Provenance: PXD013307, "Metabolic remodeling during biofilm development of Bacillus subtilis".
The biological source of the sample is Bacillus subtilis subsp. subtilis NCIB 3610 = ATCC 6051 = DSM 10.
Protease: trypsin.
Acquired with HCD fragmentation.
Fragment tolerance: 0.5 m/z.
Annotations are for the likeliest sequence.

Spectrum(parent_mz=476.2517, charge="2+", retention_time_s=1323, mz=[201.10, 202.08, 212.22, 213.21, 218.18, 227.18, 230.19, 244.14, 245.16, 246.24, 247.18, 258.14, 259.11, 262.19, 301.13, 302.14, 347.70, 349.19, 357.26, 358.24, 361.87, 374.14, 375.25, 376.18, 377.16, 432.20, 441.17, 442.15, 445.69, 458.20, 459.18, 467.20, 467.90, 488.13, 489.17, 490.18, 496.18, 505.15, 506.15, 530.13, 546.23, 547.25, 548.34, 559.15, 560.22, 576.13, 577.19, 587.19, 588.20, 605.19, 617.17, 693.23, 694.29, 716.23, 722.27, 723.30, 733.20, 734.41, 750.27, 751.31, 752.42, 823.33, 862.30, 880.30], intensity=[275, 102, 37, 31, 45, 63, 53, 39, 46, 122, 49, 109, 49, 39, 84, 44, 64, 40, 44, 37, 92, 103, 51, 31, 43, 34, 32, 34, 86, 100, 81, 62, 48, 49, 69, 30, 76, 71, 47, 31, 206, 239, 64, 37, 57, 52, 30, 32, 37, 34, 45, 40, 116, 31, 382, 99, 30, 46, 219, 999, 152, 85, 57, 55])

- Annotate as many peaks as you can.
  - y2 +AK, 218.18
- y3 +M, 349.19
- y4 +F, 496.18
- y6 +PE, 722.27
- y6++, 361.87
- y7 +T, 823.33
- b2 +KT, 230.19
- b6, 734.41
- y2-NH3, 201.10
- b2-H2O, 212.22
- b6-H2O, 716.23
- y6 M+1, 723.30

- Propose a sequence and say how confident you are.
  {"KTPEFMAK": 0.95}

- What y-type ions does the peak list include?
  y2, y3, y4, y6 and y7.

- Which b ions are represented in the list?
  b2 and b6.

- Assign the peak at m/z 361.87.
  The ion y6++ gives the peak at m/z 361.87; it corresponds to the last 6 residues (PEFMAK), charge 2+.

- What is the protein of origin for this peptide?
  Alkaline phosphatase 4 (phoA, P19406), residues 355 to 362.